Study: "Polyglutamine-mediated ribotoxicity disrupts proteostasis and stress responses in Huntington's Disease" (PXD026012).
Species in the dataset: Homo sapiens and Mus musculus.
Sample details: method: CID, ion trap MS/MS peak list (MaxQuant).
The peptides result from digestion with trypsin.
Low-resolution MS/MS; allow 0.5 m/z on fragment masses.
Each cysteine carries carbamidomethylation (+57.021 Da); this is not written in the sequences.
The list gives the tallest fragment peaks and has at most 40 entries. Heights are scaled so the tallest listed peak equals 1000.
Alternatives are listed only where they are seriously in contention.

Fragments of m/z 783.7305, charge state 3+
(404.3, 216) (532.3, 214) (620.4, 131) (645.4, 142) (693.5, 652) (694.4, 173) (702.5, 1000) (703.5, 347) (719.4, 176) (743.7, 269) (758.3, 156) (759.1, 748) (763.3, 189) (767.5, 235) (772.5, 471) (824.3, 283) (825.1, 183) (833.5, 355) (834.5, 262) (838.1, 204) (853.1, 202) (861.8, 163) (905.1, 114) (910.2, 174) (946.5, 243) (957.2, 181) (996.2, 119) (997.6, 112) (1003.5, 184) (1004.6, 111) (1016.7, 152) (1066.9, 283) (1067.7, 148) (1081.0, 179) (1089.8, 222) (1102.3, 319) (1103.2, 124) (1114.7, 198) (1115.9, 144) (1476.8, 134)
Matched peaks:
y3 +WAK 404.3
y4 +Q 532.3
y5 +L 645.4
y6 +G 702.5
y7 +M 833.5
y8 +I 946.5
y9 +G 1003.5
y20++ 1089.8
b14++ 759.1
b15++ +M 824.3
b16++ +G 853.1
b19++ +LQW 1066.9
b20++ +A 1102.3
b13-H2O++ 693.5
y6 isotope 703.5
y9 isotope 1004.6
Sequence: (+43.01)-KPLECLDAFGATGIMGLQWAK
ID confidence: 0.55
Could also be: K(+43.01)PLECLDAFGATGIMGLQWAK, 0.15; anything else, 0.30
Too few site-determining ions to place the modification firmly.